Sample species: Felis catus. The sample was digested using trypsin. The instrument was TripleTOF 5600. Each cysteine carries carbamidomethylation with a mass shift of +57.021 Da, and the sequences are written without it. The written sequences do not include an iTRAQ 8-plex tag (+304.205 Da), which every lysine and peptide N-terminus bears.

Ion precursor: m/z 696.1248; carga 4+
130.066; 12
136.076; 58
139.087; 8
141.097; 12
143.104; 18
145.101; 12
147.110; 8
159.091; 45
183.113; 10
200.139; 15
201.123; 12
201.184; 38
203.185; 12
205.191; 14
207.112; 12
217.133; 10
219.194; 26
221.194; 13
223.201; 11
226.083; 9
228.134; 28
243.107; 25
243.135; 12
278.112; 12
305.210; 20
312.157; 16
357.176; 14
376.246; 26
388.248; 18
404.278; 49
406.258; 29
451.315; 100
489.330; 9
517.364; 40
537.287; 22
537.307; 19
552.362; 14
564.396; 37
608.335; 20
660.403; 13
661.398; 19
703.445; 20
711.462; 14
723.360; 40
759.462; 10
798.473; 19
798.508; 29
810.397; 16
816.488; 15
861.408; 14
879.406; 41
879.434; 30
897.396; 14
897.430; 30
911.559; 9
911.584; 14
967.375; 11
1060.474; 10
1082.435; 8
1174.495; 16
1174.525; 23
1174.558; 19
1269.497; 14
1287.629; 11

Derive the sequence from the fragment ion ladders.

The neutral mass is 2780.470 Da for the 4+ precursor at m/z 696.1248.

y ions read from the C-terminal end; the starting point is water plus a proton (19.018):
y1 451.315: +432.297 = K(+304.21)
y2 564.396: +113.081 = L/I
y3 711.462: +147.066 = F
y4 798.508: +87.046 = S
y5 911.584: +113.076 = L/I
Last y -> MH+ (whole peptide): 1869.89 = an unassigned stretch

b ladder as read from the N-terminus, with a proton (1.007) as the base:
b1 406.258: +405.251 = T with the terminal +304.21
b2 537.307: +131.049 = M
b3 608.335: +71.028 = A
b4 723.360: +115.025 = D
b5 810.397: +87.037 = S
b6 897.430: +87.033 = S
b7 1060.474: +163.044 = Y
b8 1174.525: +114.051 = N
b9 1287.629: +113.104 = L/I

b 1287.629 plus y 911.584 differs from the neutral mass plus two protons by 583.27 = an unassigned stretch

These singly charged ions give only part of the sequence: TMADSSYNL{583.27}LSFLK. Leu and Ile weigh the same, so both are written L.

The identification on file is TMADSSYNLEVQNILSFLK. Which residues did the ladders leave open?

Gap 583.27 -> EVQNI (583.297)
The whole peptide comes to 2780.488 Da, against 2780.470 measured.

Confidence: confident
Marked peaks:
mz,ion
136.076,Y immonium
305.210,whole tag
357.176,NLE internal
406.258,b1
451.315,y1
537.307,b2
564.396,y2
608.335,b3
711.462,y3
723.360,b4
798.508,y4
810.397,b5
879.406,b6-H2O
897.430,b6
911.584,y5
1060.474,b7
1174.525,b8
1287.629,b9